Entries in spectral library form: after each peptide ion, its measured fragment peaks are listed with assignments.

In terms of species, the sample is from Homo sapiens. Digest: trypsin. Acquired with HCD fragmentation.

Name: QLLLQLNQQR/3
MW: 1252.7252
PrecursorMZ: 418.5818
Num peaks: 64
87.056 20 imm. N
87.100 10
99.045 11
101.071 65 a1
110.072 10
112.087 7 imm. R-NH3
120.081 19
129.066 12
129.102 8
131.118 7
136.075 10
158.092 7 y1-NH3
173.128 8
175.119 44 y1
193.053 8
196.144 11
197.128 37
199.180 16 internal LL-CO
207.113 6
214.154 24 a2
224.139 22 b2-H2O
225.122 12 b2-NH3
227.175 14 internal LL
233.165 7
242.149 52 b2
251.067 10
286.150 14 y2-NH3
303.178 27 y2
310.212 6
337.223 27 b3-H2O
338.205 19 b3-NH3
355.233 81 b3
383.162 6
384.708 6
396.200 6
401.173 8
413.225 6 y3-H2O
414.209 17 y3-NH3
422.314 6
423.295 9
431.235 53 y3
440.322 6 a4
448.252 7
450.308 23 b4-H2O
451.293 10 b4-NH3
467.332 9
468.318 30 b4
472.304 9
483.294 6
485.344 12
494.198 6
511.225 13
528.253 30 y4-NH3
545.279 100 y4
556.246 28
578.367 16 b5-H2O
596.380 14 b5
637.310 6
641.334 19 y5-NH3
658.361 32 y5
669.329 7
735.347 10
752.365 6
769.391 6 y6-NH3
Match confidence: 0.99

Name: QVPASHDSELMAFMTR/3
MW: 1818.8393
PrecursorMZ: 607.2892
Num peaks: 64
104.053 5 imm. M
110.072 30 imm. H
120.081 8 imm. F
138.535 4
151.564 4
155.118 4
169.097 16 internal PA
170.440 4
176.020 8
178.053 20
182.129 23
183.113 27
194.031 4
197.092 23
200.140 70 a2
210.026 8
210.124 7 b2-H2O
210.547 10
210.552 95
220.926 4
225.087 33
225.099 5 internal SH
228.134 7 b2
239.095 4
276.167 5 y2
396.043 8
407.207 9 y3
493.864 5
508.218 5 internal PASHD
523.749 6 b10-H2O 2+
554.277 31 y4
561.937 5
568.464 5
594.654 4
601.620 7
625.312 36 y5
652.280 4
667.641 5
669.302 7 y11 2+
680.592 5
693.019 5
712.712 4
713.321 6
715.060 4
719.986 4
724.290 5
756.354 28 y6
758.417 8
787.857 7 y14-H2O 2+
796.865 85 y14 2+
797.366 100 y14 2+ M+1
837.372 7
869.437 16 y7
934.391 5 b9-NH3
935.391 7
971.570 79
998.480 5 y8
1047.476 9 b10-NH3
1061.457 4
1085.513 5 y9
1200.536 15 y10
1265.338 4
1299.953 5
1319.091 5
Match confidence: 0.99

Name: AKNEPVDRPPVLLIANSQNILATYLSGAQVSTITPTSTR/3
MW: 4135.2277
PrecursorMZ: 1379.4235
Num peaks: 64
175.119 6 y1
443.227 12 b4
561.300 99 y5
618.323 10
662.348 100 y6
715.414 6 b13 2+
715.916 9 b13 2+ M+1
754.374 26 b7
771.954 6 b14 2+
772.452 7 b14 2+ M+1
775.431 16 y7
876.482 24 y8
910.477 12 b8
963.513 78 y9
1029.063 22 b19 2+
1062.580 36 y10
1071.600 8
1077.099 10 b20-NH3 2+
1085.607 32 b20 2+
1142.147 31 b21 2+
1177.665 29 b22 2+
1190.639 36 y11
1203.652 7 b11
1219.183 6 b23-H2O 2+
1219.683 17 b23-NH3 2+
1228.192 20 b23 2+
1261.675 18 y12
1300.719 7 b24-H2O 2+
1301.212 15 b24-NH3 2+
1309.733 14 b24 2+
1310.218 20
1311.199 7
1318.701 58 y13
1357.756 7 b25-NH3 2+
1366.272 25 b25 2+
1373.748 23 parent-NH3 3+
1405.731 71 y14
1409.788 14 b26 2+
1429.806 11
1474.314 13
1518.817 40 y15
1537.810 8
1538.339 16
1542.894 11 b14
1543.900 11 b14 M+1
1587.374 13 b30 2+
1613.930 7 b15
1614.911 8
1681.887 36 y16
1682.866 22
1683.896 10
1691.949 10 y32 2+
1728.979 10
1729.448 10 b33-NH3 2+
1729.970 12
1738.456 21
1782.927 31 y17
1788.474 7 b34 2+
1788.980 21 b34 2+ M+1
1848.022 7
1853.966 31 y18
1967.068 21
1968.039 21
1969.018 11
Match confidence: 0.99

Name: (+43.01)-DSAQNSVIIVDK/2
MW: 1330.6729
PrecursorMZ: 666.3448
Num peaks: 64
101.071 24 imm. Q
110.072 12
120.081 6
129.102 31 y1-H2O
130.087 15 y1-NH3
131.045 8 a1
131.082 46 internal SA-CO
147.113 42 y1
157.097 7
159.040 17 b1
159.076 73 internal SA
185.057 22
200.103 8 internal AQ
213.123 24
217.135 13
226.119 6
228.062 78 b2-H2O
243.109 14 internal QN
246.072 30 b2
256.093 7
258.145 22
262.140 68 y2
271.104 34
299.099 66 b3-H2O
301.151 13 internal NSV
317.109 21 b3
350.245 78
351.253 7
359.029 17
361.208 68 y3
362.205 59
394.271 7
410.275 17
412.185 7
412.281 99
414.235 16 internal NSVI
445.166 6 b4
474.292 75 y4
475.289 50
499.282 10 y9-H2O 2+
525.264 8
527.314 12
559.213 6 b5
587.376 44 y5
588.373 45
628.231 19 b6-H2O
646.245 13 b6
686.446 25 y6
701.459 23
727.293 14
773.477 38 y7
829.508 14
870.491 17 y8-NH3
887.519 86 y8
930.571 23
931.559 12
981.539 7
998.553 48 y9-NH3
999.544 19
1015.585 36 y9
1017.596 35
1056.608 6
1074.614 100
1173.659 17
Match confidence: 0.99